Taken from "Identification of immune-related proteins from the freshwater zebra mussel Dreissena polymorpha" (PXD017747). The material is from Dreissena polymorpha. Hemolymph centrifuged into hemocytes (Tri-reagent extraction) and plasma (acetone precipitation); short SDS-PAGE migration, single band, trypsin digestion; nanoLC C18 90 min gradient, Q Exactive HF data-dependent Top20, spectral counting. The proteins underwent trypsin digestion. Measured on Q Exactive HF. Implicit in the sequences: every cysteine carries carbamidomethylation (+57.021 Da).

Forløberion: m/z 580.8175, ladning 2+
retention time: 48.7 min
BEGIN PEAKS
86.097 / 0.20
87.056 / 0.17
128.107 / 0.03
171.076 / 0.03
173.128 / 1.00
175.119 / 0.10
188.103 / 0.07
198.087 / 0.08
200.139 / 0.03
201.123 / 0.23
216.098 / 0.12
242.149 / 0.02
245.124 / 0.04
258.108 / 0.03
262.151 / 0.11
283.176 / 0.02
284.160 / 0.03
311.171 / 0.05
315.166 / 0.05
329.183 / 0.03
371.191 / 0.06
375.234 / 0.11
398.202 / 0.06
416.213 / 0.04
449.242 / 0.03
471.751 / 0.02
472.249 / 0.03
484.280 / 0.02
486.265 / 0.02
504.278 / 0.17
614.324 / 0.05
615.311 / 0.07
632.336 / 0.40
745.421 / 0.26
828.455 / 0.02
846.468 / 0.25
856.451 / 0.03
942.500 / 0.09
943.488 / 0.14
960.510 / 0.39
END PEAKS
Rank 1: SLNTLQELSR, probability 50% / SLNTLQEISR, probability 50%
These differ only by I and L, which have the same mass.
Precursor neutral mass: 1159.620 Da
Fragment ions under the best match:
immonium L/I	86.097
immonium N	87.056
a2	173.128
y1	175.119
internal NT-CO	188.103
internal NT-H2O	198.087
b2	201.123
internal NT	216.098
internal LQ	242.149
y2-NH3	245.124
internal QE	258.108
y2	262.151
internal LNT-H2O	311.171
b3	315.166
internal LNT	329.183
internal LQE	371.191
y3	375.234
b4-H2O	398.202
b4	416.213
y8-H2O²⁺	471.751
y8-NH3²⁺	472.249
internal LQEL	484.280
y4-H2O	486.265
y4	504.278
y5-H2O	614.324
y5-NH3	615.311
y5	632.336
y6	745.421
y7-H2O	828.455
y7	846.468
y8-H2O	942.500
y8-NH3	943.488
y8	960.510